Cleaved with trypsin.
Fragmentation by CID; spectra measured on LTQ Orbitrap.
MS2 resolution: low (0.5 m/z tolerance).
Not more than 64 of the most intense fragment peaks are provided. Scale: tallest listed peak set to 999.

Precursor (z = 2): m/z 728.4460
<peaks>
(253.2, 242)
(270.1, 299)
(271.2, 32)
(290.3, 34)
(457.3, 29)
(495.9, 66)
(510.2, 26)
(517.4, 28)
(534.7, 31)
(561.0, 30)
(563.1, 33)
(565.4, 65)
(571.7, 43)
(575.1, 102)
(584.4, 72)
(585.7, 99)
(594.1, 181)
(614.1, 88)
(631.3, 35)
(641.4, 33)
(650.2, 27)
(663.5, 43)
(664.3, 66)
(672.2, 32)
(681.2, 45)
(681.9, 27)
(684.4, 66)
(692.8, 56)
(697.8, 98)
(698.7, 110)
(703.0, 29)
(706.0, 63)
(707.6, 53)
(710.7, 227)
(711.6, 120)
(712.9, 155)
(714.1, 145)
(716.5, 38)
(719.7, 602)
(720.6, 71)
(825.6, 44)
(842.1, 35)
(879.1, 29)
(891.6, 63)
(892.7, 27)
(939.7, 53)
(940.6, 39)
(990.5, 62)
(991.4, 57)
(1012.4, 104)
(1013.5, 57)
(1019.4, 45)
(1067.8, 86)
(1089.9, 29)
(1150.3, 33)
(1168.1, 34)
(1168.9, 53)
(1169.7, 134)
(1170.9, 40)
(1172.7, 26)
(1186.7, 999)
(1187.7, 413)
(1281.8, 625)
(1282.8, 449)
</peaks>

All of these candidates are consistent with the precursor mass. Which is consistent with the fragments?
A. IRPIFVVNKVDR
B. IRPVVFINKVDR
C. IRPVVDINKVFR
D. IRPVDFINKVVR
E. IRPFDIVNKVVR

B, which is IRPVVFINKVDR.

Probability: 99%
Assignments:
  253.2 b2-NH3+
  270.1 b2+
  290.3 y2+
  495.9 y8++
  517.4 y4+
  565.4 b5+
  594.1 y10++
  631.3 y5+
  684.4 a6+
  719.7 prec-H2O++
  825.6 b7+
  891.6 y7+
  892.7 y7+ isotope
  939.7 b8+
  940.6 b8+ isotope
  990.5 y8+
  1067.8 b9+
  1169.7 y10-NH3+
  1170.9 y10-NH3+ isotope
  1186.7 y10+
  1187.7 y10+ isotope
  1281.8 b11+
  1282.8 b11+ isotope